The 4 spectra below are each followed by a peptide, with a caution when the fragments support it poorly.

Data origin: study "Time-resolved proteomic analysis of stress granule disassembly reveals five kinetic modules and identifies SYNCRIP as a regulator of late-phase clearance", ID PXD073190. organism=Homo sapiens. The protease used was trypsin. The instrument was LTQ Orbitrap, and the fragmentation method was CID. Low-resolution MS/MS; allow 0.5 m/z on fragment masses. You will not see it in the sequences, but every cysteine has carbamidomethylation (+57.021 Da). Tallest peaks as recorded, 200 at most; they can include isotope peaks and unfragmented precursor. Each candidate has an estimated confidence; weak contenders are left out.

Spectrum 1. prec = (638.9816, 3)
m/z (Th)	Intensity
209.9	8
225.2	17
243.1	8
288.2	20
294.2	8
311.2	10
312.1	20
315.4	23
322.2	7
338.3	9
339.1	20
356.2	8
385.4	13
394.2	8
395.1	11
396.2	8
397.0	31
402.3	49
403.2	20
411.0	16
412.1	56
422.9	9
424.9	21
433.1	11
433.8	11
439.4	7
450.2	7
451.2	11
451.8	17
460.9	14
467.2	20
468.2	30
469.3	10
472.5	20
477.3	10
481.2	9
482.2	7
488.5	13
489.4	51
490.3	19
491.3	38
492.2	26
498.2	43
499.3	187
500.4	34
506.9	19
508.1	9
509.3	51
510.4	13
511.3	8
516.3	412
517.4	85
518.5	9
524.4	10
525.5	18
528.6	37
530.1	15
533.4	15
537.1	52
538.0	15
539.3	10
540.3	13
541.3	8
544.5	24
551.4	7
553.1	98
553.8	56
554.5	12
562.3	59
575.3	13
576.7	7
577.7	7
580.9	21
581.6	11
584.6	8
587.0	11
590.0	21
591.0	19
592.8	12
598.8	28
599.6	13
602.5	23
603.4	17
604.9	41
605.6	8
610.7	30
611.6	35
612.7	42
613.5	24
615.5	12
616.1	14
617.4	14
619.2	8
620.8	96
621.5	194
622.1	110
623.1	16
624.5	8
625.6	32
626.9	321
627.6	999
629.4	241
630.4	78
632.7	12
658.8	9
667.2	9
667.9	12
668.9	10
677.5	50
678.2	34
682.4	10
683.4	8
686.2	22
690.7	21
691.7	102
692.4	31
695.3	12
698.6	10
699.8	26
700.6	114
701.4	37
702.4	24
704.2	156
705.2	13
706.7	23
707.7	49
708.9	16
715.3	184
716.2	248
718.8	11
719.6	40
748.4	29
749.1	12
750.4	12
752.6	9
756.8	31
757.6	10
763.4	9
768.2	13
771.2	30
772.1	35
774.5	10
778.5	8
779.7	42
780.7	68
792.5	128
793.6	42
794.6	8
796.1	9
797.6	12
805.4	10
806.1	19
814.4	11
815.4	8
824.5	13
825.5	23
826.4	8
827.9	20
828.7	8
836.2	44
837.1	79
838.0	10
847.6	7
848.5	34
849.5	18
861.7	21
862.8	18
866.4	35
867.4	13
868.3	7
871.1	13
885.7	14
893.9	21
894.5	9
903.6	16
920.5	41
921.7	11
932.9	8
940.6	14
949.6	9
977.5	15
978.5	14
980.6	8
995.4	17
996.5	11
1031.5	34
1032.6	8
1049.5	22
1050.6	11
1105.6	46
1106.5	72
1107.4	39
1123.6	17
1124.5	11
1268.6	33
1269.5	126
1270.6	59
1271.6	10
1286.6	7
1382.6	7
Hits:
- QNLEPLFEQYINNLR + an aluminium ion in place of three protons (+23.958 Da) (site open) (0.90)
Assigned peaks: y4+ at 516.3; y5+ at 629.4; y4-NH3+ at 499.3; y11++ at 704.2; y6+ at 792.5; b10-NH3+ at 1269.5; b11++ at 700.6; b11-H2O++ at 691.7; y4+ M+1 at 517.4; y13++ at 837.1; y5+ M+1 at 630.4; y12++ at 780.7; b10-NH3+ M+1 at 1270.6; b9++ at 562.3; b4+ at 509.3; y3+ at 402.3; y6+ M+1 at 793.6; y7+ at 920.5; b6+ at 719.6; b4-H2O+ at 491.3; b7+ at 866.4; y4-NH3+ M+1 at 500.4; y9++ at 598.8; y8+ at 1049.5; y2+ at 288.2; b7+ M+1 at 867.4; b4+ M+1 at 510.4; y8+ M+1 at 1050.6; y7+ M+1 at 921.7

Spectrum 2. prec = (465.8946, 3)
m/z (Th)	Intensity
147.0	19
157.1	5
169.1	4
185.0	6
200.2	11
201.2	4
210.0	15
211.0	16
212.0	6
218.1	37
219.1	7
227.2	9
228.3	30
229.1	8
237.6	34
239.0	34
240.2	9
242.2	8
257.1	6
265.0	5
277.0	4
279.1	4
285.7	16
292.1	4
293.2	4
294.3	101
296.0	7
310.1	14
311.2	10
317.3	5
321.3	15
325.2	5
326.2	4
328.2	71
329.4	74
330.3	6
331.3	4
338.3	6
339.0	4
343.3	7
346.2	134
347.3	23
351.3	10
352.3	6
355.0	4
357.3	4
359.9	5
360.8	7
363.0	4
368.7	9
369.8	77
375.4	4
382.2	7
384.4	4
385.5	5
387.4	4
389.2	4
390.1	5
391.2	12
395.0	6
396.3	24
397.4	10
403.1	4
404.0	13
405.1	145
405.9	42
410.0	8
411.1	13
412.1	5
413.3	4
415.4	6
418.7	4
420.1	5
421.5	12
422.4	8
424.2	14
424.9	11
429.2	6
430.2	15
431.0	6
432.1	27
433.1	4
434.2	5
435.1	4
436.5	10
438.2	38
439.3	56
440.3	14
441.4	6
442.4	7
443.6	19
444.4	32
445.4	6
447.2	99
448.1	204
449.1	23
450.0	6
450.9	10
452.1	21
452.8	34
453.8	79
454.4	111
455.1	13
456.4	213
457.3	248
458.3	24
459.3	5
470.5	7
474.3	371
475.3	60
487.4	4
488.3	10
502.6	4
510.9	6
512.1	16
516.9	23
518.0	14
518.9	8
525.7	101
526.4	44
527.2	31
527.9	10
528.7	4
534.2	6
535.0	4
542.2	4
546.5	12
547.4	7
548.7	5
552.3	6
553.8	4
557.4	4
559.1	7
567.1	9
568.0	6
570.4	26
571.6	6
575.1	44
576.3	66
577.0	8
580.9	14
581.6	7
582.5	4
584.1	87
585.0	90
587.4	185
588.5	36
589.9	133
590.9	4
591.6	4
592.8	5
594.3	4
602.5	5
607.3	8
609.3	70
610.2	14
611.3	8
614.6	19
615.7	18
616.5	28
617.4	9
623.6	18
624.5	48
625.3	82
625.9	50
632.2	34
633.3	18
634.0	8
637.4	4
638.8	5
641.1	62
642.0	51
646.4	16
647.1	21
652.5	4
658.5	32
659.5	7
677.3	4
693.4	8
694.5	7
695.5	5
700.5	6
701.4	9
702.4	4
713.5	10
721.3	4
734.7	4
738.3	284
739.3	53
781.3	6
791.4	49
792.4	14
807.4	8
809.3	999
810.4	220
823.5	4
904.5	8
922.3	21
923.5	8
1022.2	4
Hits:
- LNDLEEALQQAK with an aluminium ion in place of three protons (+23.958 Da); the site is not settled (0.90)
Source protein: Keratin, type II cytoskeletal 2 epidermal (KRT2, P35908) | Position in protein: 442-453
Assigned peaks: b7+ at 809.3; y4+ at 474.3; b6+ at 738.3; y4-NH3+ at 457.3; b7+ M+1 at 810.4; b4+ or y4-H2O+ at 456.4; y5+ at 587.4; b7++ at 405.1; y3+ at 346.2; b10++ at 589.9; y5++ at 294.3; b9++ at 525.7; y10++ at 585.0; b11++ at 625.3; b6++ at 369.8; y3-H2O+ at 328.2; y4+ M+1 at 475.3; b4-NH3+ at 439.3; b6+ M+1 at 739.3; b7-H2O+ at 791.4; b4-H2O+ at 438.2; y2+ at 218.1; y5+ M+1 at 588.5; y6+ at 658.5; b2+ at 228.3; y4-NH3+ M+1 at 458.3; b4-NH3+ M+1 at 440.3; b7-H2O+ M+1 at 792.4; y6+ M+1 at 659.5

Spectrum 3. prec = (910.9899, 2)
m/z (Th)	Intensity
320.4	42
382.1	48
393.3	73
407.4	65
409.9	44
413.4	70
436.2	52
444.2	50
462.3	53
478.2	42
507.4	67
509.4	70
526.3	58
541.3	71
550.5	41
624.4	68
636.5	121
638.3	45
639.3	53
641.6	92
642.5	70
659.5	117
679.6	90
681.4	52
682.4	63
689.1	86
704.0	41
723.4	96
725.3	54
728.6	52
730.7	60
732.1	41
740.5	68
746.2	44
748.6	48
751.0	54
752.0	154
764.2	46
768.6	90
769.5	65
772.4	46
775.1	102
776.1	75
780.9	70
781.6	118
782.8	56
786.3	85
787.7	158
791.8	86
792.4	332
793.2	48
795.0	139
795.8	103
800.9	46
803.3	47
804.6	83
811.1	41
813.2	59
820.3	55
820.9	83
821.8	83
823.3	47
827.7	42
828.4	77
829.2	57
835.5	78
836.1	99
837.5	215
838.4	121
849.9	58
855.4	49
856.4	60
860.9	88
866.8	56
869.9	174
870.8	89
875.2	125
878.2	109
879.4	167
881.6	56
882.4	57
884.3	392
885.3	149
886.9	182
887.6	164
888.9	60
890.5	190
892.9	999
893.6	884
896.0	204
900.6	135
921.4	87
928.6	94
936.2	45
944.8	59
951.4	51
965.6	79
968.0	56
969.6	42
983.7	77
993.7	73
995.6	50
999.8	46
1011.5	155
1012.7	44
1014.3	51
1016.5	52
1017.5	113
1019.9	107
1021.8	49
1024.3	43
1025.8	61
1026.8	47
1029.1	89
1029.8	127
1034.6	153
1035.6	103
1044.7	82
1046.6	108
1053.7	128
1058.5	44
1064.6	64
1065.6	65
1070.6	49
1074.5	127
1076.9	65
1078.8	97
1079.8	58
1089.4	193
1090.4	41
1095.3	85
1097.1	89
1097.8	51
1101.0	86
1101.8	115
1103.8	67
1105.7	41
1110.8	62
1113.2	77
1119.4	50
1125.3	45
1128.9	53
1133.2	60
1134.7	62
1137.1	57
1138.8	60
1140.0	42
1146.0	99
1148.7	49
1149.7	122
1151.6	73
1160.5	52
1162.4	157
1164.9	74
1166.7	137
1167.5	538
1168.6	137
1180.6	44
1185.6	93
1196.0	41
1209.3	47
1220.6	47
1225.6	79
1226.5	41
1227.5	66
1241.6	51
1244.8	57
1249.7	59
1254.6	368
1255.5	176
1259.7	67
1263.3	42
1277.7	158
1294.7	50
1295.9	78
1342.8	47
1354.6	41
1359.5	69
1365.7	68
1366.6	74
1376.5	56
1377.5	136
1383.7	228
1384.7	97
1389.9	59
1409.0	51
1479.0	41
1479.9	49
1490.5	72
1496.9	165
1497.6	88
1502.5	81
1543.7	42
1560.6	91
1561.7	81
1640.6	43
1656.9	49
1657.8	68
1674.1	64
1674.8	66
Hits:
- NVQALEIELQSQLALK + an aluminium ion in place of three protons (+23.958 Da) (site open) (0.90)
Source protein: Keratin, type I cytoskeletal 10 (KRT10, P13645) | Position in protein: 371-386
Assigned peaks: b7+ at 792.4; y11-H2O+ at 1277.7; y7+ at 787.7; b10+ at 1162.4; b9+ at 1034.6; b12+ at 1377.5; y8+ at 900.6; y9+ at 1029.8; y6+ at 659.5; b9-NH3+ at 1017.5; b9+ M+1 at 1035.6; b8+ at 921.4; y14++ at 804.6; b5-NH3+ at 509.4; b11+ at 1249.7; b5+ at 526.3; b9-H2O+ at 1016.5; y4+ at 444.2; y13+ at 1479.9; b15-H2O+ at 1656.9; b7+ M+1 at 793.2

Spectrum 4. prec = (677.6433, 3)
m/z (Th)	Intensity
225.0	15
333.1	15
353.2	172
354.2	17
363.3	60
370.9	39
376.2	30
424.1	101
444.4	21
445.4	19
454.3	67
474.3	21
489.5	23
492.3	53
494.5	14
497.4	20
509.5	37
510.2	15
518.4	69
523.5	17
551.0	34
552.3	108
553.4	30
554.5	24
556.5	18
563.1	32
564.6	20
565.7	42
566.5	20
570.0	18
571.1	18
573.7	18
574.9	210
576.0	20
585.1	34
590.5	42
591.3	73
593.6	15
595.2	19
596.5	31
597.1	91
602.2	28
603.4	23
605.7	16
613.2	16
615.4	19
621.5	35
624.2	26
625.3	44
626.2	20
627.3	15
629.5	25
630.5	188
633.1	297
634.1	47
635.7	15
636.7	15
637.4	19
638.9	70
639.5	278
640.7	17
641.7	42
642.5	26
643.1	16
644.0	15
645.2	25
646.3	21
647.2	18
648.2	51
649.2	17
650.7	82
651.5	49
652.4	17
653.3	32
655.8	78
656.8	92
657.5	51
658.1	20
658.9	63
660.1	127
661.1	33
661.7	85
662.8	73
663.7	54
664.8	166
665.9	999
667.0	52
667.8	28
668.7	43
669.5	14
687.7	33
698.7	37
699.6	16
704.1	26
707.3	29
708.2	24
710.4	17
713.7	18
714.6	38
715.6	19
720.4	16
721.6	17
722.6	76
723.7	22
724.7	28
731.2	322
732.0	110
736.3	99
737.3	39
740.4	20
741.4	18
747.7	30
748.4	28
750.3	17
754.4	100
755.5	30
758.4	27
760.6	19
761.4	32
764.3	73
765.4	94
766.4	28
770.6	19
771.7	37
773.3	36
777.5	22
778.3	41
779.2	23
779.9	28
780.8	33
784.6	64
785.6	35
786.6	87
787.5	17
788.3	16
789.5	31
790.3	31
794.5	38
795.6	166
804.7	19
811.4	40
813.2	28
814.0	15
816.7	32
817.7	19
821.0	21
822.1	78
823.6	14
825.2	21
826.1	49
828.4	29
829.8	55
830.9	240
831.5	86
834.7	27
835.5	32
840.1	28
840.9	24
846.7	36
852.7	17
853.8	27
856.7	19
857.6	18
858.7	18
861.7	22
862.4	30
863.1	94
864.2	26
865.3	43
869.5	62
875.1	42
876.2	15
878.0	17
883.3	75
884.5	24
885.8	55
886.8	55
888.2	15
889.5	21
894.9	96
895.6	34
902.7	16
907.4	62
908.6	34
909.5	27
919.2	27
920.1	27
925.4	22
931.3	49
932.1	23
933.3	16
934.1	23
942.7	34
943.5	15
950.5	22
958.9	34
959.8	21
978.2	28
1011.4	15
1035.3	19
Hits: no reliable match